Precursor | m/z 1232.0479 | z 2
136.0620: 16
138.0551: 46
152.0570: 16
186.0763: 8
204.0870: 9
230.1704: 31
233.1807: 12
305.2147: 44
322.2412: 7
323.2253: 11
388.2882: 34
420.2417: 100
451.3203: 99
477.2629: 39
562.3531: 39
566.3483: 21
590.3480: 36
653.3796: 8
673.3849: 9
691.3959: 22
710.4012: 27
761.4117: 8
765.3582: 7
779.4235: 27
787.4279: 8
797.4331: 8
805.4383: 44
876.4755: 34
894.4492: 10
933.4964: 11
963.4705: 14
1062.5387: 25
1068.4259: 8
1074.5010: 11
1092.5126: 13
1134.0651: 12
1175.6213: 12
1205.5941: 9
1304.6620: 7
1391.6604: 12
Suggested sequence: (+304.21)-DGLTNAGELES(+79.97)DS(+79.97)GSDK(+304.21) [very strong]
Mods: a TMTpro tag on the N-terminus, phosphorylation on S11, phosphorylation on S13 and a TMTpro tag on K17
Molecular formula: C82[13C]14H159N21[15N]4O45P2
Error: +2.6 ppm
Explained intensity: 68%
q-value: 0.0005
Source protein: Polycomb complex protein BMI-1 (Bmi1, P25916)
Organism: Mus musculus
Precursor neutral mass: 2462.081 Da
Marked peaks:
305.2147 → intact tag
420.2417 → b1+
451.3203 → y1+
477.2629 → b2+
562.3531 → a3+
566.3483 → y2+
590.3480 → b3+
653.3796 → y3+
673.3849 → b4-H2O+
691.3959 → b4+
710.4012 → y4+
779.4235 → y5-H3PO4+
787.4279 → b5-H2O+
805.4383 → b5+
876.4755 → b6+
894.4492 → y6-H3PO4+
933.4964 → b7+
1062.5387 → b8+
1175.6213 → b9+
1304.6620 → b10+

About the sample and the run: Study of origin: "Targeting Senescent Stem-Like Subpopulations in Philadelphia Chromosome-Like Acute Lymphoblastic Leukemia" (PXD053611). Species sampled: Mus musculus. Conditions of this sample: run type: fraction series; material: leukemia cells from xenograft; health: CRLF2-rearranged Ph-like B-cell acute lymphoblastic leukemia; treatment: ruxolitinib in vivo; extract: TiO2 phosphopeptide enrichment; mixed channels: ruxolitinib 0, 3, 7, 28, 56 days in two xenograft models; fraction: 9. The proteins were cleaved with trypsin. The spectra come from Q Exactive HF, and fragmentation was by HCD.